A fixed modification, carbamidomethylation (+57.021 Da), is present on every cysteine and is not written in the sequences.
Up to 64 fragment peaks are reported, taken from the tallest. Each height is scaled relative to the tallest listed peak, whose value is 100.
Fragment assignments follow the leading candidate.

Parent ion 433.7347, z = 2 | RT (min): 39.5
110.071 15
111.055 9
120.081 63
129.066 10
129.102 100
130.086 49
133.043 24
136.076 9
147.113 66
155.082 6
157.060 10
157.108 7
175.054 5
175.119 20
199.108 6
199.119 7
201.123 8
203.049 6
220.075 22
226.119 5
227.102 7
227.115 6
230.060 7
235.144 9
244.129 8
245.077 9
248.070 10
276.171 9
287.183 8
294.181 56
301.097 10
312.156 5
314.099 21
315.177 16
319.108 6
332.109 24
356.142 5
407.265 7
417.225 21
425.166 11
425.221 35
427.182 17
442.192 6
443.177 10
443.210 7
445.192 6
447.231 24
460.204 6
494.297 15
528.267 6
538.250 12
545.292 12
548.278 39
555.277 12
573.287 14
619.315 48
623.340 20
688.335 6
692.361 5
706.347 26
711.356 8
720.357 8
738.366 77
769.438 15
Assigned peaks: 147.113 [y1 +K] | 294.181 [y2 +F] | 407.265 [y3 +I] | 494.297 [y4 +S] | 623.340 [y5 +E] | 738.366 [y6 +D] | 244.129 [b2 +KD] | 460.204 [b4 +ES] | 573.287 [b5 +I] | 720.357 [b6 +F] | 129.102 [y1-H2O] | 130.086 [y1-NH3] | 276.171 [y2-H2O] | 226.119 [b2-H2O] | 227.102 [b2-NH3] | 356.142 [b3-NH3] | 442.192 [b4-H2O] | 443.177 [b4-NH3] | 555.277 [b5-H2O] | 545.292 [a5] | 692.361 [a6] | 425.221 [precursor-NH3^2] | 201.123 [int. SI] | 245.077 [int. DE] | 314.099 [int. DES-H2O] | 332.109 [int. DES] | 445.192 [int. DESI] | 120.081 [immonium F]
Top candidate: KDESIFK
Reliability: 99%
Theoretical neutral mass: 865.4545 Da
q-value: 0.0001
From protein: 7,8-dihydroneopterin aldolase (folB, A0A857DGJ2)
Species: Dehalobacter restrictus
Precursor neutral mass: 865.455 Da
Residues whose order the peaks leave open: none

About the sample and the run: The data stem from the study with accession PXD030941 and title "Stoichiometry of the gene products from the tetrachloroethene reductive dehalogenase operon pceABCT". Sampled organism(s): Dehalobacter restrictus. Cell-free extracts and soluble and membrane fractions from cultures grown on H2 with tetrachloroethene were analysed by discovery shotgun proteomics. These runs guided peptide selection for a targeted, heavy-peptide quantification. The peptides result from digestion with trypsin. MS instrument: Orbitrap Exploris 480 | fragmentation: HCD.